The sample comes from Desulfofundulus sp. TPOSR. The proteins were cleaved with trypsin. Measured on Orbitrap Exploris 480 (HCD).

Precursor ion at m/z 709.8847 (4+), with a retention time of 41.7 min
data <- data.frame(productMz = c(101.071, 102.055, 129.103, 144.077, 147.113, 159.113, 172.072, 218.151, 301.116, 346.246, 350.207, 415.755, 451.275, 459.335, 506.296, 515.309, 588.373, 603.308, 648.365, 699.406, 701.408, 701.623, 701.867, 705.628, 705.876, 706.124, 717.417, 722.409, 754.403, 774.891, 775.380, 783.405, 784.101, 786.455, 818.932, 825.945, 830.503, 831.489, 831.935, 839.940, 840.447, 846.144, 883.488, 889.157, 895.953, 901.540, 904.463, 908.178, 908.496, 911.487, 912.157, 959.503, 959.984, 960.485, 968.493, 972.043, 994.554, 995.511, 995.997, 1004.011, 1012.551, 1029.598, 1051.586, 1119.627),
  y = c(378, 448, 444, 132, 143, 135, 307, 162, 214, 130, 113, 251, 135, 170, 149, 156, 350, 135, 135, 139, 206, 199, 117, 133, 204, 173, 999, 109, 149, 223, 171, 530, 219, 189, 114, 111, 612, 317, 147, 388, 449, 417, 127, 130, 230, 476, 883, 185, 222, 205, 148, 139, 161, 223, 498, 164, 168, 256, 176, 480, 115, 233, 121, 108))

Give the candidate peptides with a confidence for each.
NGEGIQHIAFRVENLEQALEELKAK
Est. probability: 0.99
Lower-ranked matches: -

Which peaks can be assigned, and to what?
101.071 [immonium Q] | 102.055 [immonium E] | 129.103 [y1-H2O] | 144.077 [a2] | 147.113 [y1] | 172.072 [b2] | 218.151 [y2] | 301.116 [b3] | 346.246 [y3] | 350.207 [y6-H2O^2+] | 415.755 [y7^2+] | 451.275 [y8^2+] | 459.335 [y4] | 506.296 [y9-H2O^2+] | 515.309 [y9^2+] | 588.373 [y5] | 603.308 [b16^3+] | 699.406 [y6-H2O] | 705.628 [prec-NH3^4+] | 705.876 [prec-NH3^4+ isotope] | 706.124 [prec-NH3^4+ 2nd isotope] | 717.417 [y6] | 774.891 [b14-NH3^2+] | 783.405 [b14^2+] | 830.503 [y7] | 839.940 [b15^2+] | 840.447 [b15^2+ isotope] | 846.144 [y22^3+] | 889.157 [y23^3+] | 895.953 [b16-NH3^2+] | 901.540 [y8] | 904.463 [b16^2+] | 959.984 [b17-NH3^2+] | 960.485 [b17-NH3^2+ isotope] | 968.493 [b17^2+] | 994.554 [y17^2+] | 1004.011 [b18^2+] | 1029.598 [y9] | 1119.627 [y19^2+]

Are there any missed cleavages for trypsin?
Yes: after R11 and K23 (2 in all).

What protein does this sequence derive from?
Methylmalonyl-CoA epimerase (SAMN02745219_00418, A0A1M6BJE1, Desulfofundulus thermosubterraneus), residues 74 to 98.

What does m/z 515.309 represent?
Ion y9^2+ is the peak at m/z 515.309: the last 9 residues (QALEELKAK), charge 2+.